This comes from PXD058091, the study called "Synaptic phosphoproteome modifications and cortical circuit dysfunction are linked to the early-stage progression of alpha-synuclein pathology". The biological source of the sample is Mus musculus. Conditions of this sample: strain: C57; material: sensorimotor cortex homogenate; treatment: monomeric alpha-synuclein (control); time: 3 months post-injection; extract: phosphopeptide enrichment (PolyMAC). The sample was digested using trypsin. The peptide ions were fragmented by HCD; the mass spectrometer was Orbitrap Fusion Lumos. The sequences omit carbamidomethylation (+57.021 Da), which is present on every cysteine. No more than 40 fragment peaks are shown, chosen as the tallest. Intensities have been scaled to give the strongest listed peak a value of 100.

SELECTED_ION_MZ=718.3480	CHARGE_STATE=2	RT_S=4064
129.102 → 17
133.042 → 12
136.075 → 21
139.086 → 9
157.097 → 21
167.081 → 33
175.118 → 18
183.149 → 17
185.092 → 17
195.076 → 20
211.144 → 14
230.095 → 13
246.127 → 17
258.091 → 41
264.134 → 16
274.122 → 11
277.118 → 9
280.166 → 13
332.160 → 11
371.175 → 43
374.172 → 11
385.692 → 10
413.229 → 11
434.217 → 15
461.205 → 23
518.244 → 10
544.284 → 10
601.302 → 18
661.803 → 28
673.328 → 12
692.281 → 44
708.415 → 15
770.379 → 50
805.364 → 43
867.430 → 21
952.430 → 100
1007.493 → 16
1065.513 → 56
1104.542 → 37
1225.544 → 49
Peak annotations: {"y1+": 175.118, "y5+": 692.281, "y6+": 805.364, "y7+": 952.430, "y8+": 1065.513, "y9+": 1225.544, "y10++": 661.803, "b2+": 211.144, "b3+": 371.175, "a2+": 183.149, "int(PC-CO)": 230.095, "int(CI-CO)": 246.127, "int(PC)": 258.091, "int(CI)": 274.122, "int(PCIF)": 518.244, "C(cam) immonium": 133.042}
Sequence: LPCIFICENNR
Confidence: 0.99
Modified residues: only the fixed ones | Theoretical neutral mass: 1434.6748 Da | Bonds covered: 7 of 10 | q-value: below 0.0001 | Protein match: Pyruvate dehydrogenase E1 component subunit alpha, somatic form, mitochondrial (Pdha1, P35486) | Position in protein: 216-226 | Species: Mus musculus | Measured neutral mass: 1434.681 Da | Residues the ladder does not order: C7-N10